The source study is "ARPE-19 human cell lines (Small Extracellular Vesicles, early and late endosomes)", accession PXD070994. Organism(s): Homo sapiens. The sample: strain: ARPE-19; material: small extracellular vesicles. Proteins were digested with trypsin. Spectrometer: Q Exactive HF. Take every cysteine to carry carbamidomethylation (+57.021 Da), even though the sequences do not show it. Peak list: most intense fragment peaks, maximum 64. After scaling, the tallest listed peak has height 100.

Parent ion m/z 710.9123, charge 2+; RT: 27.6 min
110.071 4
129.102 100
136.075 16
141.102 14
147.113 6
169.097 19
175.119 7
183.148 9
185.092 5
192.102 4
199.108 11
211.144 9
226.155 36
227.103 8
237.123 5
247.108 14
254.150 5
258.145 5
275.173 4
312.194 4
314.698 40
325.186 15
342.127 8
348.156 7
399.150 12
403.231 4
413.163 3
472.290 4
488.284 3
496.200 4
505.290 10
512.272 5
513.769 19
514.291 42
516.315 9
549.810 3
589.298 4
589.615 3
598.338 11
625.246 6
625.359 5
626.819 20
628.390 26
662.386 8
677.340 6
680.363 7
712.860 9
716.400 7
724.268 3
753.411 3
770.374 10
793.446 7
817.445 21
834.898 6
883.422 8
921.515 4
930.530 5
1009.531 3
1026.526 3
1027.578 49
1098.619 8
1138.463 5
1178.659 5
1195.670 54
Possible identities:
1. PKPAPLTAEIQQK | 99%
PTMs: none; Formula: C64H109N17O19; Calculated mass: 1419.8086 Da; Error: +1.0 ppm; Matched intensity: 51%; Cleavages seen: 11 of 12; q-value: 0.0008; From protein: Dipeptidyl peptidase 1 (CTSC, P53634)
Labelled peaks: 129.102: y1-H2O; 147.113: y1; 226.155: b2; 258.145: y2-NH3; 275.173: y2; 312.194: internal-PLT; 403.231: y3; 505.290: y9-H2O++; 512.272: internal-PLTAE; 514.291: y9++; 516.315: y4; 549.810: y10++; 598.338: y11++; 625.359: internal-PLTAEI; 662.386: y12++; 716.400: y6; 817.445: y7; 930.530: y8; 1027.578: y9; 1098.619: y10; 1178.659: y11-NH3; 1195.670: y11